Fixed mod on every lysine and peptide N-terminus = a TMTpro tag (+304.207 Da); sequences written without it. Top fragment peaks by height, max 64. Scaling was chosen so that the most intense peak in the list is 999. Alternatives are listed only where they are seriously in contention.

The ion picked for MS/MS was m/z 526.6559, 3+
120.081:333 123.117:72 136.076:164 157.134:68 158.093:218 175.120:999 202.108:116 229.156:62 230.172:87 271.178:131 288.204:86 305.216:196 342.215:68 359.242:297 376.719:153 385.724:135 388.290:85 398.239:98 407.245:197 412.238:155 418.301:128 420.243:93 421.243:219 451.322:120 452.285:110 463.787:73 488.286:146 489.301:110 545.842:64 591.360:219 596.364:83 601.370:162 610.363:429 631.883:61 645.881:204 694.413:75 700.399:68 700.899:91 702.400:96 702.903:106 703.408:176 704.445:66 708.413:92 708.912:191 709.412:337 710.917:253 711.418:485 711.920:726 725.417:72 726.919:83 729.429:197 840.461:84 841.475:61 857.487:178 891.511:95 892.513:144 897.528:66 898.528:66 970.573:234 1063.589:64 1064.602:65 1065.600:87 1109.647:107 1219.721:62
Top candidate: FRLQQLEALR
Conf.: confident, 99%
Runners-up: nothing close
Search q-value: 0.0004 | Precursor neutral mass: 1576.946 Da
Fragment matches: 120.081 (imm. F); 158.093 (y1-NH3); 175.120 (y1); 271.178 (y2-NH3); 288.204 (y2); 305.216 (whole tag); 342.215 (y3-NH3); 359.242 (y3); 420.243 (y7-H2O(2+)); 452.285 (b1); 488.286 (y4); 489.301 (b5(2+)); 545.842 (b6(2+)); 591.360 (b2-NH3); 601.370 (y5); 610.363 (b7(2+)); 645.881 (b8(2+)); 704.445 (b3-NH3); 711.418 (y6-H2O); 729.429 (y6); 840.461 (y7-NH3); 857.487 (y7); 970.573 (y8); 1109.647 (y9-NH3); 1219.721 (b7)

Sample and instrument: Sample source (organism): Mus musculus. Sample conditions: run type: fraction series; material: cerebellum; fraction: 20. The protein sample was treated with trypsin for digestion. Precursors were fragmented using HCD; instrument: Orbitrap Exploris 480.